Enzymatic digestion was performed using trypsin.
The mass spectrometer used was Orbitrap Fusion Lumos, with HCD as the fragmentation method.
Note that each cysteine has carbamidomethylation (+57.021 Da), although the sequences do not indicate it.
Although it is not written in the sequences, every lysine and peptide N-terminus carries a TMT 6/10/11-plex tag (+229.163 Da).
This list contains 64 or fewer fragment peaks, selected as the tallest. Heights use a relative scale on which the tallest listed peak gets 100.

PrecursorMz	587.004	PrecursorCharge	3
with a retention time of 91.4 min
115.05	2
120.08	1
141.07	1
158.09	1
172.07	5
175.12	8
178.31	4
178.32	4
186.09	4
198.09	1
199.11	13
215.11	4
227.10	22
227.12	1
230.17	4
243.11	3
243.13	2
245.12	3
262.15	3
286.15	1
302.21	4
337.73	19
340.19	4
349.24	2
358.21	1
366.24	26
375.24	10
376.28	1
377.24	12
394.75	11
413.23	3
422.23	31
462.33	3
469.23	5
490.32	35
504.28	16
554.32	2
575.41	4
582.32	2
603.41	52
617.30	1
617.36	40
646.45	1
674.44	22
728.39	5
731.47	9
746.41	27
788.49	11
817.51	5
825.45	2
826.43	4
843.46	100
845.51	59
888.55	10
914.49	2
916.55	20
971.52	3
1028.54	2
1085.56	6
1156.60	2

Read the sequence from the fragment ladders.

Precursor: m/z 587.004; charge: 3+; neutral mass: 1757.990 Da.

Stepping through the y ions from the C-terminus, beginning from water plus a proton (19.018):
y1 175.12: +156.10 = R
y2 262.15: +87.03 = S
y3 375.24: +113.09 = L/I
y4 504.28: +129.04 = E
y5 617.36: +113.08 = L/I
y6 746.41: +129.05 = E
y7 843.46: +97.05 = P
y8 914.49: +71.03 = A
y9 971.52: +57.03 = G
y10 1028.54: +57.02 = G
y11 1085.56: +57.02 = G
y12 1156.60: +71.04 = A
From: last y ion; to: whole peptide (MH+); difference: 602.40 = an unread stretch

b series from the N-terminal end, starting value H+ (1.007):
b1 377.24: +376.23 = F with the terminal +229.16
b2 490.32: +113.08 = L/I
b3 603.41: +113.09 = L/I
b4 674.44: +71.03 = A
b5 731.47: +57.03 = G
b6 788.49: +57.02 = G
b7 845.51: +57.02 = G
b8 916.55: +71.04 = A

For the matched peptide, FLIAGGGAPEIELSR, the calculated mass is 1757.988 Da. These steps cannot tell L from I.

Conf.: 0.99
Identified fragments: int. GG = 115.05 | immonium F = 120.08 | y1-NH3+ = 158.09 | int. GGG = 172.07 | y1+ = 175.12 | int. AGG = 186.09 | int. PE-CO = 199.11 | int. PE = 227.10 | whole tag = 230.17 | int. AGGG = 243.11 | int. EI = 243.13 | y2-NH3+ = 245.12 | y2+ = 262.15 | int. PEI = 340.19 | a1+ = 349.24 | y3-NH3+ = 358.21 | y3+ = 375.24 | b1+ = 377.24 | y7-H2O++ = 413.23 | y7++ = 422.23 | a2+ = 462.33 | int. PEIE = 469.23 | b2+ = 490.32 | y4+ = 504.28 | a3+ = 575.41 | int. PEIEL = 582.32 | b3+ = 603.41 | y5+ = 617.36 | a4+ = 646.45 | b4+ = 674.44 | y6-H2O+ = 728.39 | b5+ = 731.47 | y6+ = 746.41 | b6+ = 788.49 | a7+ = 817.51 | y7-H2O+ = 825.45 | y7-NH3+ = 826.43 | y7+ = 843.46 | b7+ = 845.51 | a8+ = 888.55 | y8+ = 914.49 | b8+ = 916.55 | y9+ = 971.52 | y10+ = 1028.54 | y11+ = 1085.56 | y12+ = 1156.60